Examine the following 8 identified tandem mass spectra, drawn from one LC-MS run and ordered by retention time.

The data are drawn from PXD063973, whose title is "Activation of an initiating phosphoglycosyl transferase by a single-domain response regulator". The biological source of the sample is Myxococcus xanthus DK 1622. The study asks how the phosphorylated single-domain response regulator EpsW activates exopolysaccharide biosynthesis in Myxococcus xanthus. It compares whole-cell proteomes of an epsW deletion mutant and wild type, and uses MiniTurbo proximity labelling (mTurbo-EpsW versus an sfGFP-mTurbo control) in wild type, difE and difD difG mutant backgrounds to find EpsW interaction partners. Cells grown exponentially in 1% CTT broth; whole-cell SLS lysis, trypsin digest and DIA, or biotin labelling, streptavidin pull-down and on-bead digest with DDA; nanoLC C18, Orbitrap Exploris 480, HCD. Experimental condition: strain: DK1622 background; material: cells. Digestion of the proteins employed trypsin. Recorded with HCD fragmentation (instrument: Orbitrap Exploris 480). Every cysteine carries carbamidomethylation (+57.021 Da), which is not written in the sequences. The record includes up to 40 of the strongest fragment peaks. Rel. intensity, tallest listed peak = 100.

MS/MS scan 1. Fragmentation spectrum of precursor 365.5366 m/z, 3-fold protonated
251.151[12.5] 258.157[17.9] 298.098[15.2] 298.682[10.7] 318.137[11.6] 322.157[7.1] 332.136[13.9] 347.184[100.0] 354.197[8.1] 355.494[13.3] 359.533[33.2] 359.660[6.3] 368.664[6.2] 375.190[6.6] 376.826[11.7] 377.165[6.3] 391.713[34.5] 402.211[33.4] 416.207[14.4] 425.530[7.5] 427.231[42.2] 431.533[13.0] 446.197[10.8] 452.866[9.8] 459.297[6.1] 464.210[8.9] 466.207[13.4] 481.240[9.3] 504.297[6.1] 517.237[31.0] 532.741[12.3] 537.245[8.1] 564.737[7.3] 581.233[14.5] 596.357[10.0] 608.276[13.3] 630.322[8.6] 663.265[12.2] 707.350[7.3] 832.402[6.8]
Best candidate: QLAGEHNVVK 0.90
Calculated mass: 1093.5880 Da
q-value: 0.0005
Protein's organism: Myxococcus xanthus
Precursor neutral mass: 1093.588 Da
Marked peaks: y4 459.297, y5 596.357, y5++ 298.682, y7++ 391.713, y8++ 427.231, y6-H2O++ 354.197, b5-H2O 481.240, b8-NH3 832.402, b8-H2O++ 416.207, precursor-H2O+++ 359.533

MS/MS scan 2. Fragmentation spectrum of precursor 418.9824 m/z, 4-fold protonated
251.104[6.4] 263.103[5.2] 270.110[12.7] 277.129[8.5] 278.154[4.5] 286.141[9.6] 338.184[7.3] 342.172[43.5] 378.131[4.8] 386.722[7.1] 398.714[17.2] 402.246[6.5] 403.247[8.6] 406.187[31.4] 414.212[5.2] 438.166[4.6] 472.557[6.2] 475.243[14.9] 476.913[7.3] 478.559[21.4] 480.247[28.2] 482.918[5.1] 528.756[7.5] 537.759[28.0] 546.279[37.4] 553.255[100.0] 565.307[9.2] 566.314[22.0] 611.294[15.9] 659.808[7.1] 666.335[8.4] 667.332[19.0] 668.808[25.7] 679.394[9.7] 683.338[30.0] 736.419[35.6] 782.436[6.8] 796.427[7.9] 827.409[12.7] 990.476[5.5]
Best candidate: LILGTGKYPSHDIMK 0.90
Calculated mass: 1671.9018 Da
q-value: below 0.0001
Protein's organism: Myxococcus xanthus
Precursor neutral mass: 1671.900 Da
Marked peaks: y2 278.154, y7 827.409, y7++ 414.212, y8 990.476, y12++ 667.332, y13+++ 482.918
Probable co-eluting peptide: GQGPDFDYLHAHYR (4+, m/z 419.70): y2 338.184, y3 475.243, y4 546.279, y5 683.338, y6 796.427

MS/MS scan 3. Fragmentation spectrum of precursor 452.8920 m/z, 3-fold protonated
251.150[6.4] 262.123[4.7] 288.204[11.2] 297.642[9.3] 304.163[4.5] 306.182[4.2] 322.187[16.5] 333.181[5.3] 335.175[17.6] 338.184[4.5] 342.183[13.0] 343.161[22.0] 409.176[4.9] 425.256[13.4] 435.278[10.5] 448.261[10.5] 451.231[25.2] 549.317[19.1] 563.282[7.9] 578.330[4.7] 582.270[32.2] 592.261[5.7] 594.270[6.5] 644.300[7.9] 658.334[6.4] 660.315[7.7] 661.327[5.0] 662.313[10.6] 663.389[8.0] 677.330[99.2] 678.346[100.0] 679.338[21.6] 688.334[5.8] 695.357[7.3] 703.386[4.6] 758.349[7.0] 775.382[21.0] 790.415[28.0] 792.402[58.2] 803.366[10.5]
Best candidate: YKGEPSLMFER 0.90
Calculated mass: 1355.6544 Da
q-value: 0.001
Protein's organism: Myxococcus xanthus
Precursor neutral mass: 1355.654 Da
Marked peaks: y2 304.163, y3 451.231, y4 582.270, y5 695.357, b6 662.313, b6-H2O 644.300
Probable co-eluting peptide: LINDLMGK (2+, m/z 452.25): y3 335.175, y4 448.261, y6 677.330, y7 790.415

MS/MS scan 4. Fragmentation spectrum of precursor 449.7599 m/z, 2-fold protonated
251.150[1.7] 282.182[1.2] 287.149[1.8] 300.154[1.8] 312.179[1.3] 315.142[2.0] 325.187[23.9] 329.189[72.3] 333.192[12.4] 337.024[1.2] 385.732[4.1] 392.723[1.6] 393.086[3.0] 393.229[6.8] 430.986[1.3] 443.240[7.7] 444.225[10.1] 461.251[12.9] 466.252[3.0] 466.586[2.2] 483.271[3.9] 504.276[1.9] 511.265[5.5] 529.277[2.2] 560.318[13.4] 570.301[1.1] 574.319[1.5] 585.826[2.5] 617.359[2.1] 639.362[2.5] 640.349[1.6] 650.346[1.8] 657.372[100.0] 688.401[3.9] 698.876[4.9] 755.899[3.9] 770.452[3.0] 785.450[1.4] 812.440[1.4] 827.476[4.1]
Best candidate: AGLPVQWK 0.99
Calculated mass: 897.5072 Da
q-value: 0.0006
Protein's organism: Myxococcus xanthus
Precursor neutral mass: 897.505 Da
Marked peaks: y2 333.192, y3 461.251, y4 560.318, y5 657.372, y5++ 329.189, y6 770.452, y6++ 385.732, y7 827.476, y3-H2O 443.240, y3-NH3 444.225, y5-NH3 640.349, int. PVQ 325.187, int. PVQW 511.265

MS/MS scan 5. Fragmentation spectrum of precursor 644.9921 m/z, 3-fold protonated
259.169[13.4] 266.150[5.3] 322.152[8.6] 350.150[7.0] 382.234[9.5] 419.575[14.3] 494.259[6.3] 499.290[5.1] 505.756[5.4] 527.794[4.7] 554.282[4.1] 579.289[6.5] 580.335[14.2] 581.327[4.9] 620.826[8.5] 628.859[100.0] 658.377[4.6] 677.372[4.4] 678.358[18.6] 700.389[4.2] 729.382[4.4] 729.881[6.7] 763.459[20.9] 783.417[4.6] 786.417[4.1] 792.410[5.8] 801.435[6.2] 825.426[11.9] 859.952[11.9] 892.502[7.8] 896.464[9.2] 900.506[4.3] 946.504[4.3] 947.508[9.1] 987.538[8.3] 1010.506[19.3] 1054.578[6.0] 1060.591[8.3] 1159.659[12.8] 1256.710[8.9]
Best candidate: YWETLGEGPVTFHLQR 0.99
Calculated mass: 1931.9530 Da
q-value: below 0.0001
Protein's organism: Myxococcus xanthus
Precursor neutral mass: 1931.954 Da
Marked peaks: y5 700.389, y6 801.435, y7 900.506, y9 1054.578, y9++ 527.794, y11++ 620.826, y12++ 677.372, y14++ 792.410, b2 350.150, a2 322.152
Probable co-eluting peptide: ALHEAGVFANPVIPPAVEPGHALIR (4+, m/z 644.61): b6 579.289, b7 678.358, y7 763.459, b8 825.426, y8 892.502, b9 896.464, b10 1010.506, y11 1159.659, y12 1256.710

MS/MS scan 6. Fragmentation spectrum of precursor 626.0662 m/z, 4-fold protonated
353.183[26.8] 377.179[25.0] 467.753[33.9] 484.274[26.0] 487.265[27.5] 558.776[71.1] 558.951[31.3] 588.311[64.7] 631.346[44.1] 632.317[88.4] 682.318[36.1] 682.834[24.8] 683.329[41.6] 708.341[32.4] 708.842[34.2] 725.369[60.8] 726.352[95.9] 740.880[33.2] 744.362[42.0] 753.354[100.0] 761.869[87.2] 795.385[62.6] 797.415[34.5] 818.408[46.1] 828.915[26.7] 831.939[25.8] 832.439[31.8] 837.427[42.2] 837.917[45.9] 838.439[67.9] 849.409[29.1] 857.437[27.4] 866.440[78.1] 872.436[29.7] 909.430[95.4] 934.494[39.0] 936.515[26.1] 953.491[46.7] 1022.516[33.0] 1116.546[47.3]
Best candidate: AGLDPNNALLASTFYDLHTQSPR 0.99
Calculated mass: 2500.2347 Da
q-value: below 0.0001
Protein's organism: Myxococcus xanthus
Precursor neutral mass: 2500.236 Da
Marked peaks: y4 487.265, y5 588.311, y6 725.369, y8 953.491, y9 1116.546, y9++ 558.776, y10++ 632.317, y11++ 682.834, y12++ 726.352, y13++ 761.869, y14++ 818.408, b7 682.318, b8 753.354, b9 866.440, y6-NH3 708.341, b9-NH3 849.409, a9 838.439
Probable co-eluting peptide: EQIIFPEINYDQIEK (3+, m/z 626.99): b4 484.274, b5 631.346, y6 795.385, b7 857.437, y7 909.430, y8 1022.516

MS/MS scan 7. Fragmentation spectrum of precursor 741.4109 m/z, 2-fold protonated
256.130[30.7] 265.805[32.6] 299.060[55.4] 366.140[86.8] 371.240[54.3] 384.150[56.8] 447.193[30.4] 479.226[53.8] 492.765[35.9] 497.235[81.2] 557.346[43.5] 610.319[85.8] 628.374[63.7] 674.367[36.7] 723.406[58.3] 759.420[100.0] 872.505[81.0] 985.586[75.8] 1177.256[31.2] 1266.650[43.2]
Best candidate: [Gln->pyro-Glu]-QGNTLLLMASVPVR 0.99
Calculated mass: 1480.8072 Da
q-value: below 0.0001
Protein's organism: Myxococcus xanthus
Precursor neutral mass: 1480.807 Da
Marked peaks: y3 371.240, y5 557.346, y6 628.374, y7 759.420, y8 872.505, y9 985.586, b4 384.150, b5 497.235, b6 610.319, b7 723.406, b4-H2O 366.140, b5-H2O 479.226

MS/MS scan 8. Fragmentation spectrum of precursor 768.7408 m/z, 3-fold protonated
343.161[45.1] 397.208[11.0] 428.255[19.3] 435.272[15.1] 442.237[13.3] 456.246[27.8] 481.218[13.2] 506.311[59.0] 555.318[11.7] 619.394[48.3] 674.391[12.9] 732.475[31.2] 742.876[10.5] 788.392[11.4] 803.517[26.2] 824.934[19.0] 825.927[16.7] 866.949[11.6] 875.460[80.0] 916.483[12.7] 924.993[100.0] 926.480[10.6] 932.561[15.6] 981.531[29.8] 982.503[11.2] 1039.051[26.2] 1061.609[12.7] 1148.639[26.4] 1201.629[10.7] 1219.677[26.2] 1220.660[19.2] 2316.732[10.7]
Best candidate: GGIDLVTDADKASEEALLAFIR 0.99
Calculated mass: 2303.2009 Da
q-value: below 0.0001
Protein's organism: Myxococcus xanthus
Precursor neutral mass: 2303.201 Da
Marked peaks: y3 435.272, y4 506.311, y5 619.394, y6 732.475, y7 803.517, y8 932.561, y9 1061.609, y10 1148.639, y11 1219.677, y12++ 674.391, y15++ 824.934, y16++ 875.460, y17++ 924.993, y18++ 981.531, y19++ 1039.051, b4 343.161, b5 456.246, b6 555.318, y16-NH3++ 866.949, y17-NH3++ 916.483, b19-H2O++ 926.480, a5 428.255